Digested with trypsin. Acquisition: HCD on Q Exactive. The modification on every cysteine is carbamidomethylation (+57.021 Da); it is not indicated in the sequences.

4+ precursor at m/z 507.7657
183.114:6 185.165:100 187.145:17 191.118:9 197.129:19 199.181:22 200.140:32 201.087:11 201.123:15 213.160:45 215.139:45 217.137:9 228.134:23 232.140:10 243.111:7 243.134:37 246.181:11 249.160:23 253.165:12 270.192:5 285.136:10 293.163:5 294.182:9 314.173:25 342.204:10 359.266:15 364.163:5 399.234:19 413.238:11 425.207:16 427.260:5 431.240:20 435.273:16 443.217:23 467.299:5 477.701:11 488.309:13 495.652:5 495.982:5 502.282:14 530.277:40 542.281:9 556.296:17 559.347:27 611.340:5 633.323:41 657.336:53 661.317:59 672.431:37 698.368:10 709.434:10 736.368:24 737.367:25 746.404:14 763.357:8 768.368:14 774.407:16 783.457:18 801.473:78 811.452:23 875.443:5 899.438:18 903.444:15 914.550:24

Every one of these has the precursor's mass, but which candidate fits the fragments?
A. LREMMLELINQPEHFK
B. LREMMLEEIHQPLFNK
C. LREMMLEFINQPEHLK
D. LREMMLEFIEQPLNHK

Chosen: A (LREMMLELINQPEHFK). For the b and y ions, the match counts are 10 for A, 6 for B, 6 for C and 6 for D.

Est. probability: 99%
Fragment ions: 191.118 is b3-H2O++, 253.165 is b2-NH3, 270.192 is b2, 294.182 is y2, 364.163 is int. PEH, 399.234 is b3, 431.240 is y3, 443.217 is b7-H2O++, 502.282 is a4, 530.277 is b4, 633.323 is a5, 657.336 is y5, 661.317 is b5, 746.404 is a6, 768.368 is y6-NH3, 774.407 is b6, 875.443 is a7, 899.438 is y7, 903.444 is b7